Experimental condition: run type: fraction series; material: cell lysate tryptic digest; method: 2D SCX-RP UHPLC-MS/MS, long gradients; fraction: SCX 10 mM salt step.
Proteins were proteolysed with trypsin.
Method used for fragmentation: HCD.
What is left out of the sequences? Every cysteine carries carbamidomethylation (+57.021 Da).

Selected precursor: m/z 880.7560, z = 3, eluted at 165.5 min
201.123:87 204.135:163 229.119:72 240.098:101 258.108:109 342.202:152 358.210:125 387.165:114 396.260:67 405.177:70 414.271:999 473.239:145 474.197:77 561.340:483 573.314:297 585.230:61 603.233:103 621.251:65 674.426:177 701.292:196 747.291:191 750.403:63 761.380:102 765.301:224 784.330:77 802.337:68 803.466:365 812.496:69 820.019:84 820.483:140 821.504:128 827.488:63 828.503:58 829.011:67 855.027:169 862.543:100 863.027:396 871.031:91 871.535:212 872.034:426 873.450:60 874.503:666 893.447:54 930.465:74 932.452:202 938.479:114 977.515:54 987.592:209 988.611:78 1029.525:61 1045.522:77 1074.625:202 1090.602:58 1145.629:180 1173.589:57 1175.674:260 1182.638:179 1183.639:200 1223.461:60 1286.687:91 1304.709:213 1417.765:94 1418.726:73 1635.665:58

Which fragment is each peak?
* 204.135 = y2 +GK
* 414.271 = y4 +PL
* 561.340 = y5 +F
* 674.426 = y6 +I
* 803.466 = y7 +E
* 874.503 = y8 +A
* 987.592 = y9 +L
* 1074.625 = y10 +S
* 1175.674 = y11 +T
* 1304.709 = y12 +E
* 938.479 = y17^2
* 258.108 = b2 +EQ
* 405.177 = b3 +F
* 621.251 = b5 +SQ(deam)
* 765.301 = b7 +GS
* 1223.461 = b11
* 396.260 = y4-H2O
* 240.098 = b2-H2O
* 387.165 = b3-H2O
* 474.197 = b4-H2O
* 747.291 = b7-H2O
* 1635.665 = b15-H2O
* 201.123 = internal-SL
* 358.210 = internal-IFP
* 701.292 = internal-PSNCLE

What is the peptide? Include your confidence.
EQFSQ(deam)GSPSNCLETSLAEIFPLGK (confident, 99%)